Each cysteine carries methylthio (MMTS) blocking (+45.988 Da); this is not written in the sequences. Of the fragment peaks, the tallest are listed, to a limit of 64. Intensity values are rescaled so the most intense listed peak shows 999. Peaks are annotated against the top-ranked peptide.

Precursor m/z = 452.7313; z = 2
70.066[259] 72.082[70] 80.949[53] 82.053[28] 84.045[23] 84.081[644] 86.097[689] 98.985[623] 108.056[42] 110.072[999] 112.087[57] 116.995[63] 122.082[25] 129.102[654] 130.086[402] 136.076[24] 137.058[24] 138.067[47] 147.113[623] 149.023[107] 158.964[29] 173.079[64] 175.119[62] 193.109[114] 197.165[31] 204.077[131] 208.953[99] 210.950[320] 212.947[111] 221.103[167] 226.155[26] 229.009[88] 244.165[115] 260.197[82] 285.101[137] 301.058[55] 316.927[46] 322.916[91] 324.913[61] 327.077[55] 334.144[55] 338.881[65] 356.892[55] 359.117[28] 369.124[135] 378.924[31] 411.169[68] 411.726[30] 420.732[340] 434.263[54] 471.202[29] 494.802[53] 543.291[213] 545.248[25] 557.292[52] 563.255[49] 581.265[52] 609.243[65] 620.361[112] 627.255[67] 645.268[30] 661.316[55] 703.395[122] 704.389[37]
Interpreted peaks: y1 at 147.113, y2 at 260.197, y4 at 434.263, y6 at 620.361, b2 at 285.101, b4 at 471.202, b6 at 645.268, y1-H2O at 129.102, y1-NH3 at 130.086, y7-CH4SO at 703.395, b2-CH4SO at 221.103, b6-CH4SO at 581.265, b6-H2O at 627.255, precursor-CH4SO++ at 420.732, int(M[Oxidation]SV) at 334.144, imm V at 72.082, imm K-NH3 at 84.081, imm L/I at 86.097, imm H at 110.072
Likeliest peptide: HM[Oxidation]SVSSIK
Estimated probability: 99%
Mods: oxidation on M2
Molecular formula: C37H65N11O13S
Monoisotopic mass: 903.4484 Da
Source protein: Replication protein A 32 kDa subunit (RPA2, P15927)
Protein positions: 236-243
Protein's organism: Homo sapiens
Measured neutral mass: 903.448 Da

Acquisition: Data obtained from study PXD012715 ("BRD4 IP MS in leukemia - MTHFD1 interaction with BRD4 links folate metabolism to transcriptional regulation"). This sample is of Homo sapiens origin. Sample details: material: nuclear extract of leukemia cells; extract: BRD4 immunopurification, on-bead digest. Protease used: trypsin. The instrument in this experiment was Q Exactive; ions were fragmented by HCD.